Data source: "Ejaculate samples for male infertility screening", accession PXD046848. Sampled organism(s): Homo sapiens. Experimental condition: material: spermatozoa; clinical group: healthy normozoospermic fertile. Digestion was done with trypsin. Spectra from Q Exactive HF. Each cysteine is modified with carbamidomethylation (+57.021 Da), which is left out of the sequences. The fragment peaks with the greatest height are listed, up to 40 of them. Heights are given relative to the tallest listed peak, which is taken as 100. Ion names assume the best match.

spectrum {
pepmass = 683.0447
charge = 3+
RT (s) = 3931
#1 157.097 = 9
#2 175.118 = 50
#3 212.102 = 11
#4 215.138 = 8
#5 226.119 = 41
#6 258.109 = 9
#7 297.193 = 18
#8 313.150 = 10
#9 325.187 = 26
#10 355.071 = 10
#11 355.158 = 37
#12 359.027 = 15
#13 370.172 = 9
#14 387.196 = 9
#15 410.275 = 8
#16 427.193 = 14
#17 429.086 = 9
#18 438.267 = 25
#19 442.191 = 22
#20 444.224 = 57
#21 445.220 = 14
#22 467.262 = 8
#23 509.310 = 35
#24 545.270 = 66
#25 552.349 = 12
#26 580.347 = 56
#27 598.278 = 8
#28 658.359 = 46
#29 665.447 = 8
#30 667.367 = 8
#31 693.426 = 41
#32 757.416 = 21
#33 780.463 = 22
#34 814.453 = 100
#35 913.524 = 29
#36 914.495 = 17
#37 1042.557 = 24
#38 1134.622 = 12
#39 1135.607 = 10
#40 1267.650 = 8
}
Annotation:
- int(VG), 157.10
- y1, 175.12
- b3, 212.10
- int(LT), 215.14
- int(PQ), 226.12
- int(QE), 258.11
- a4, 297.19
- int(SPQ), 313.15
- b4, 325.19
- y3-NH3, 370.17
- y3, 387.20
- a5, 410.28
- y4-NH3, 427.19
- b5, 438.27
- y4, 444.22
- b6, 509.31
- y5, 545.27
- a7, 552.35
- b7, 580.35
- y6, 658.36
- b8, 693.43
- y7, 757.42
- b9, 780.46
- y8, 814.45
- y9, 913.52
- y10, 1042.56
- b12, 1134.62
- y12, 1267.65
Candidate: PGGLLAAISPQEVGVLTGPDR
Confidence: 0.99
Other candidates: none found
Formula: C90H151N25O29
Monoisotopic mass: 2046.1110 Da
Precursor mass error: +0.6 ppm
Matched intensity: 82%
Bond coverage: 16 of 20
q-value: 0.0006
Source protein: Profilin-3 (PFN3, P60673)
Location: 36-56
Measured neutral mass: 2046.112 Da
Order taken from the database: P1-G3, P10-Q11, P19-D20